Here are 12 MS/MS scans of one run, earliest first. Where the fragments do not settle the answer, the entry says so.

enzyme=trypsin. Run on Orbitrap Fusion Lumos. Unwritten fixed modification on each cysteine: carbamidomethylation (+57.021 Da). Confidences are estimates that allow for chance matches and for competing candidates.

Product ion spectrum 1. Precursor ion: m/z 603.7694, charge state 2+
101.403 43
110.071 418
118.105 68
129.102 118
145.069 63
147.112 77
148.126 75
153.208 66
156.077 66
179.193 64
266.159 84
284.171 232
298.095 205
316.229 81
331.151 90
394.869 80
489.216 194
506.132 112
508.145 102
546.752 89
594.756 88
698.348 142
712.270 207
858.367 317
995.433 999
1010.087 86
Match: NPHCTSPEHK
Posterior probability: 99%
Modified residues: only the fixed ones
Error: -0.4 ppm
Share of listed intensity explained: 73%
Bond coverage: 6 of 9
Fragment matches: 147.112 y1; 284.171 y2; 698.348 y6; 858.367 y7; 995.433 y8; 546.752 y9++; 129.102 y1-H2O; 266.159 y2-H2O; 489.216 y8-H2O++; 331.151 b3-H2O; 594.756 p-H2O++; 298.095 int HC; 110.071 immonium H

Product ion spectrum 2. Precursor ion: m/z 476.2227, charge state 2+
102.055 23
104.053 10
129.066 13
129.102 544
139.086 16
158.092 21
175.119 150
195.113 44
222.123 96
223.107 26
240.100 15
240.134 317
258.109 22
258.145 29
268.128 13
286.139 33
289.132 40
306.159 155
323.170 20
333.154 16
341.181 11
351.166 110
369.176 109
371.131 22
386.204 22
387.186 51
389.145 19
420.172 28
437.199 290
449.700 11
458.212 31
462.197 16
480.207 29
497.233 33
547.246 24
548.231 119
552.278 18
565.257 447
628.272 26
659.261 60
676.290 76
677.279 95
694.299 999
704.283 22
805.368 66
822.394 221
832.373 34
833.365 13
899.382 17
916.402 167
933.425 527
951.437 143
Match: EKEQMMR
Posterior probability: 99%
Modified residues: none
Error: -0.6 ppm
Share of listed intensity explained: 65%
Bond coverage: 6 of 6
Fragment matches: 175.119 y1; 306.159 y2; 437.199 y3; 565.257 y4; 694.299 y5; 822.394 y6; 258.145 b2; 387.186 b3; 158.092 y1-NH3; 289.132 y2-NH3; 420.172 y3-NH3; 547.246 y4-H2O; 548.231 y4-NH3; 676.290 y5-H2O; 677.279 y5-NH3; 805.368 y6-NH3; 240.134 b2-H2O; 369.176 b3-H2O; 497.233 b4-H2O; 628.272 b5-H2O; 102.055 a1; 951.437 p; 258.109 int EQ; 386.204 int KEQ; 389.145 int EQM; 104.053 immonium M

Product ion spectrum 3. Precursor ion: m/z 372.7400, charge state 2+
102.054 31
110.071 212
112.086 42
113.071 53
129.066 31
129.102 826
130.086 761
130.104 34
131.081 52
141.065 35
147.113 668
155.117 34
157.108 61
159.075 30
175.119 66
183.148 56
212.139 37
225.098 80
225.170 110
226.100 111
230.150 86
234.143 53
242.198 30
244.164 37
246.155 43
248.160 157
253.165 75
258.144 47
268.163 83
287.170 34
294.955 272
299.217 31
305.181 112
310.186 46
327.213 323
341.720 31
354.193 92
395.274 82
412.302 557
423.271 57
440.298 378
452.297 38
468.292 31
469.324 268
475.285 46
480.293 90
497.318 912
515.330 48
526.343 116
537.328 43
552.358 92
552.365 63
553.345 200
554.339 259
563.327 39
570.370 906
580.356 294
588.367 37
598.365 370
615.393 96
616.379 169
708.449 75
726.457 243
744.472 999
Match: RLGIGTK
Posterior probability: 80%
Other contenders: RLGLGTK (20%)
Mass alone cannot separate the I and L versions.
Fragment matches for the leading candidate: 147.113 y1; 248.160 y2; 305.181 y3; 475.285 y5; 588.367 y6; 327.213 b3; 440.298 b4; 497.318 b5; 598.365 b6; 129.102 y1-H2O; 130.086 y1-NH3; 230.150 y2-H2O; 287.170 y3-H2O; 253.165 b2-NH3; 310.186 b3-NH3; 423.271 b4-NH3; 212.139 b4-NH3++; 480.293 b5-NH3; 580.356 b6-H2O; 242.198 a2; 299.217 a3; 412.302 a4; 469.324 a5; 570.370 a6; 744.472 p; 131.081 int GT-CO; 141.065 int GT-H2O; 159.075 int GT; 112.086 immonium R-NH3; 130.104 y1-H2O isotope

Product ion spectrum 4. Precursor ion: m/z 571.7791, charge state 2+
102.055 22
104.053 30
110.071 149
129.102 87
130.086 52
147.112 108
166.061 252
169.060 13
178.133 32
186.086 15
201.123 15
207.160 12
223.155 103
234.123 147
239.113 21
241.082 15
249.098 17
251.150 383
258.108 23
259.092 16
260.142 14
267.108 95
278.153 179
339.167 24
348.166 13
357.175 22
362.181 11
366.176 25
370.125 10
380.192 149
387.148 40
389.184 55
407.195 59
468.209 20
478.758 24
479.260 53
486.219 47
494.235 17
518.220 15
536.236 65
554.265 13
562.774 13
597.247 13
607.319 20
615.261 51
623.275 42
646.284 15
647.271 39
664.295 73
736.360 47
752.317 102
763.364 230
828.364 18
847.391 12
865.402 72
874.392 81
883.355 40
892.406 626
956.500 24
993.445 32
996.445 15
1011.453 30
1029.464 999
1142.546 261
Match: IHEVQEEMK
Posterior probability: 99%
Modified residues: none
Error: -0.1 ppm
Share of listed intensity explained: 83%
Bond coverage: 8 of 8
Fragment matches: 147.112 y1; 278.153 y2; 407.195 y3; 536.236 y4; 664.295 y5; 763.364 y6; 892.406 y7; 1029.464 y8; 251.150 b2; 380.192 b3; 479.260 b4; 607.319 b5; 736.360 b6; 865.402 b7; 996.445 b8; 129.102 y1-H2O; 130.086 y1-NH3; 260.142 y2-H2O; 389.184 y3-H2O; 646.284 y5-H2O; 647.271 y5-NH3; 874.392 y7-H2O; 1011.453 y8-H2O; 362.181 b3-H2O; 847.391 b7-H2O; 223.155 a2; 562.774 p-H2O++; 1142.546 p; 239.113 int HE-CO; 241.082 int EE-H2O; 249.098 int HE-H2O; 258.108 int QE; 259.092 int EE; 267.108 int HE; 339.167 int EVQ-H2O; 348.166 int HEV-H2O; 357.175 int EVQ; 366.176 int HEV; 387.148 int QEE; 486.219 int EVQE; 494.235 int HEVQ; 102.055 immonium E; 104.053 immonium M; 110.071 immonium H

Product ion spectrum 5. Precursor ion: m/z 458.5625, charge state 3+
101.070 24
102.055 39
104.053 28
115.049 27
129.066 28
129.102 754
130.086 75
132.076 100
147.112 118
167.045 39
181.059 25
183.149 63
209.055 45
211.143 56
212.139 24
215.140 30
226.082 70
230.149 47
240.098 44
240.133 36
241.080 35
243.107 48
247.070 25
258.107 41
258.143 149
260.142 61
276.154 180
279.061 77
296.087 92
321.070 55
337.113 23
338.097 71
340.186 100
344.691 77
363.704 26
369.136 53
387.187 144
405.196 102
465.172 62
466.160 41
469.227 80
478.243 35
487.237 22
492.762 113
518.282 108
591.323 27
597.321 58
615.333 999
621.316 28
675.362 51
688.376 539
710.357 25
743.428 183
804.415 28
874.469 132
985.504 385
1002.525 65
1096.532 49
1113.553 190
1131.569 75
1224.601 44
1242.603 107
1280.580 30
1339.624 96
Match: NQEQMKPLEEK
Posterior probability: 99%
Modified residues: none
Error: +0.0 ppm
Share of listed intensity explained: 70%
Bond coverage: 9 of 10
Fragment matches: 147.112 y1; 276.154 y2; 405.196 y3; 518.282 y4; 615.333 y5; 743.428 y6; 874.469 y7; 1002.525 y8; 1131.569 y9; 243.107 b2; 129.102 y1-H2O; 130.086 y1-NH3; 258.143 y2-H2O; 387.187 y3-H2O; 597.321 y5-H2O; 363.704 y6-NH3++; 985.504 y8-NH3; 492.762 y8-H2O++; 1113.553 y9-H2O; 1242.603 y10-NH3; 621.316 y10-H2O++; 226.082 b2-NH3; 183.149 int PL-CO; 211.143 int PL; 240.098 int QE-H2O; 258.107 int QE; 260.142 int MK; 340.186 int PLE; 469.227 int PLEE; 101.070 immonium Q; 102.055 immonium E; 104.053 immonium M

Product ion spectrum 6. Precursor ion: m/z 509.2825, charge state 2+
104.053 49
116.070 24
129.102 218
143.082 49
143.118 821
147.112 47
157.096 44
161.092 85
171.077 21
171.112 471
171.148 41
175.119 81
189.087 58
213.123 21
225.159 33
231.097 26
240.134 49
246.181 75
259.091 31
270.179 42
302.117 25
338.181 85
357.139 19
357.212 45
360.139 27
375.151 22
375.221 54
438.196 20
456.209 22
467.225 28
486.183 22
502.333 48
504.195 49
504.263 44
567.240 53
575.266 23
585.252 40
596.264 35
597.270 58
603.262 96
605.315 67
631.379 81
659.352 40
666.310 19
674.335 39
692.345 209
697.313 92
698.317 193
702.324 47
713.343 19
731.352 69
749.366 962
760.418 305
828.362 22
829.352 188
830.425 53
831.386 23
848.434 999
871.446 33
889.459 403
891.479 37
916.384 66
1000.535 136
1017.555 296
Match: KEEETLLR
Posterior probability: 90%
Modified residues: none
Error: +0.2 ppm
Share of listed intensity explained: 18%
Bond coverage: 5 of 7
Fragment matches: 175.119 y1; 502.333 y4; 631.379 y5; 760.418 y6; 889.459 y7; 871.446 y7-H2O; 240.134 b2-H2O; 713.343 b6-NH3; 1017.555 p

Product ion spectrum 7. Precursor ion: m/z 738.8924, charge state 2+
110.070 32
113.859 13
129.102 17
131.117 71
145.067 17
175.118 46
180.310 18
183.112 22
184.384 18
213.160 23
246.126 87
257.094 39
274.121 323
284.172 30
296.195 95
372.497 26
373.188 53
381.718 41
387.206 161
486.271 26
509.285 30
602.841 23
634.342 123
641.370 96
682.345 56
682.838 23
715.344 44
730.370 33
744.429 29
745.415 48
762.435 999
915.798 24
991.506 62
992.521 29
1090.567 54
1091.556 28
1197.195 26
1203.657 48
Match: ICLVNDPRPQHK
Posterior probability: 99%
Modified residues: only the fixed ones
Error: +2.4 ppm
Share of listed intensity explained: 74%
Bond coverage: 7 of 11
Fragment matches: 284.172 y2; 509.285 y4; 762.435 y6; 381.718 y6++; 991.506 y8; 1090.567 y9; 1203.657 y10; 682.345 y11++; 274.121 b2; 387.206 b3; 486.271 b4; 715.344 b6; 129.102 y1-H2O; 745.415 y6-NH3; 246.126 a2; 730.370 p-NH3++; 213.160 int LV; 373.188 int CLV; 110.070 immonium H

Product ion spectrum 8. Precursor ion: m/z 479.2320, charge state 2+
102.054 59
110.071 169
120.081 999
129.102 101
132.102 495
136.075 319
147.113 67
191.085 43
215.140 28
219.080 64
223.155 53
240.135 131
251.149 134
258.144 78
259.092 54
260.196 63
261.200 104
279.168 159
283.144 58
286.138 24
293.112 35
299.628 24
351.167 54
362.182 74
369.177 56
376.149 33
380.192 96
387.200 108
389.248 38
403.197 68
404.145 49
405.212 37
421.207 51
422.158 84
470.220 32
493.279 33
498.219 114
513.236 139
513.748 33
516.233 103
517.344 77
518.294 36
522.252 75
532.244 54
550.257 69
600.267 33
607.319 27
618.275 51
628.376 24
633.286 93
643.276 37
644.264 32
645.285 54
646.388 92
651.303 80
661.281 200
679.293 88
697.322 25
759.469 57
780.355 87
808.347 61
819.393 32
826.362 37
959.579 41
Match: EKEEYFI
Posterior probability: 98%
Modified residues: none
Error: +0.3 ppm
Share of listed intensity explained: 53%
Bond coverage: 4 of 6
Fragment matches: 132.102 y1; 279.168 y2; 258.144 b2; 516.233 b4; 679.293 b5; 826.362 b6; 240.135 b2-H2O; 369.177 b3-H2O; 498.219 b4-H2O; 661.281 b5-H2O; 808.347 b6-H2O; 102.054 a1; 470.220 p-H2O++; 259.092 int EE; 293.112 int EY; 404.145 int EEY-H2O; 422.158 int EEY; 120.081 immonium F; 136.075 immonium Y

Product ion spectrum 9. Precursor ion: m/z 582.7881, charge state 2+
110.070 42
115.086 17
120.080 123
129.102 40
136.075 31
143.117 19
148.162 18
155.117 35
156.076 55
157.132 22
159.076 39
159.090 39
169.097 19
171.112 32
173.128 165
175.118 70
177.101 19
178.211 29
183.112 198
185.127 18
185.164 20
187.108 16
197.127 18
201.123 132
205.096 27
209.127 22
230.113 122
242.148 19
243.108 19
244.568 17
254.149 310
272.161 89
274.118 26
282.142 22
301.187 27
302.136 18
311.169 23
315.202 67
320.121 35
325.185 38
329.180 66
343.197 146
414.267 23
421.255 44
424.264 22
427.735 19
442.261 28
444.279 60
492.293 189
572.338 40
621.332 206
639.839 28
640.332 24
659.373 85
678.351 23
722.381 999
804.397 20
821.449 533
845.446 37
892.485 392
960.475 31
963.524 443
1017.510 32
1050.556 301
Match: FGDWSGAPSLK
Posterior probability: 90%
Modified residues: none
Error: +0.4 ppm
Share of listed intensity explained: 9%
Bond coverage: 5 of 10
Fragment matches: 444.279 y4; 572.338 y6; 659.373 y7; 845.446 y8; 960.475 y9; 205.096 b2; 320.121 b3; 129.102 y1-H2O; 177.101 a2; 120.080 immonium F; 159.090 immonium W

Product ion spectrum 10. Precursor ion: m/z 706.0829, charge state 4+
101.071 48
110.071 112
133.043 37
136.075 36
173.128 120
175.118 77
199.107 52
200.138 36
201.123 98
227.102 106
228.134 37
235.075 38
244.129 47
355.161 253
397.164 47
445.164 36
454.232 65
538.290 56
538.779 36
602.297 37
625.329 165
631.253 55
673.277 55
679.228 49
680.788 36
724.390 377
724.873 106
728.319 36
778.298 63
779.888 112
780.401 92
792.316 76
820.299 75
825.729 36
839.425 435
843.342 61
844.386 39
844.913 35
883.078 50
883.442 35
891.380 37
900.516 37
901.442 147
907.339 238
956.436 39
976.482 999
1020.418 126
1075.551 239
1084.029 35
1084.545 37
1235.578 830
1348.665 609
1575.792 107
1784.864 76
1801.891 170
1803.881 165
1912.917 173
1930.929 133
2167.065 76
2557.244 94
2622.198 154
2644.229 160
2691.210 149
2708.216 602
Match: ISM[+15.9949]FCHVEPEQVICVHDVSSIYR
Posterior probability: 99%
Modified residues: oxidation on M3
Error: -0.3 ppm
Share of listed intensity explained: 80%
Bond coverage: 15 of 22
Fragment matches: 175.118 y1; 625.329 y5; 724.390 y6; 839.425 y7; 976.482 y8; 1075.551 y9; 1235.578 y10; 1348.665 y11; 1575.792 y13; 1801.891 y15; 901.442 y15++; 1930.929 y16; 2167.065 y18; 1084.029 y18++; 2708.216 y22; 201.123 b2; 792.316 b6; 891.380 b7; 1020.418 b8; 779.888 y13-NH3++; 1784.864 y15-NH3; 1912.917 y16-H2O; 2644.229 y22-CH4SO; 2691.210 y22-NH3; 728.319 b12-H2O++; 173.128 a2; 199.107 int EP-CO; 200.138 int QV-CO; 227.102 int EP; 228.134 int QV; 235.075 int SM[+15.9949]; 355.161 int PEQ; 397.164 int CHV; 445.164 int FCH; 454.232 int PEQV; 101.071 immonium Q; 110.071 immonium H; 133.043 immonium C(cam); 136.075 immonium Y

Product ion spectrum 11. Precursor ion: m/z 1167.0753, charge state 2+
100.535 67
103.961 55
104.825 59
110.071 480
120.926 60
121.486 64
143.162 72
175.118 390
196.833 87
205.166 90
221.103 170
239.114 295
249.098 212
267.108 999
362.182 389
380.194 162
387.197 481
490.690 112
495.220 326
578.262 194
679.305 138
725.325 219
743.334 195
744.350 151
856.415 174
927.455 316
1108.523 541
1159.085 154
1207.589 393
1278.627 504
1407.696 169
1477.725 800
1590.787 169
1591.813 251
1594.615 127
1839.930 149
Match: HELDTFLAQAVSTQLYEPDR
Posterior probability: 99%
Modified residues: none
Error: +1.1 ppm
Share of listed intensity explained: 76%
Bond coverage: 12 of 19
Fragment matches: 175.118 y1; 387.197 y3; 679.305 y5; 1108.523 y9; 1207.589 y10; 1278.627 y11; 1477.725 y13; 267.108 b2; 380.194 b3; 495.220 b4; 743.334 b6; 856.415 b7; 927.455 b8; 249.098 b2-H2O; 362.182 b3-H2O; 725.325 b6-H2O; 239.114 a2; 110.071 immonium H

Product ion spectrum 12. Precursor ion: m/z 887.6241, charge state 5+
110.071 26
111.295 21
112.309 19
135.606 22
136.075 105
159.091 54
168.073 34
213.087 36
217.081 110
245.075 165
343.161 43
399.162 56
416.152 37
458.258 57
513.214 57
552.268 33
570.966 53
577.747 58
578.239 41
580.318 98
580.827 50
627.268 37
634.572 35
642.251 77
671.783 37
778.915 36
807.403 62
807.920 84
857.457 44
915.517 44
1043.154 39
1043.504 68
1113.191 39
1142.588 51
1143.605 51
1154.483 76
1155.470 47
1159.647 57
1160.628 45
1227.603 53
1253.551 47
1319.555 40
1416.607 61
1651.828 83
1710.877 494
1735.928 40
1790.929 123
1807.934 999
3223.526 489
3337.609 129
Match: DELPDWNEVLPPWDREEDEVYPPGPYHPFPNYIRPR
Posterior probability: 60%
Other contenders: other (40%)
Fragment matches: 915.517 y7; 458.258 y7++; 1159.647 y9; 580.318 y9++; 778.915 y12++; 1710.877 y14; 570.966 y14+++; 1807.934 y15; 3223.526 y26; 245.075 b2; 1142.588 y9-NH3; 1790.929 y15-NH3; 217.081 a2; 213.087 int PD; 343.161 int NEV; 399.162 int PDW; 416.152 int DWN; 642.251 int PDWNE; 110.071 immonium H; 136.075 immonium Y; 159.091 immonium W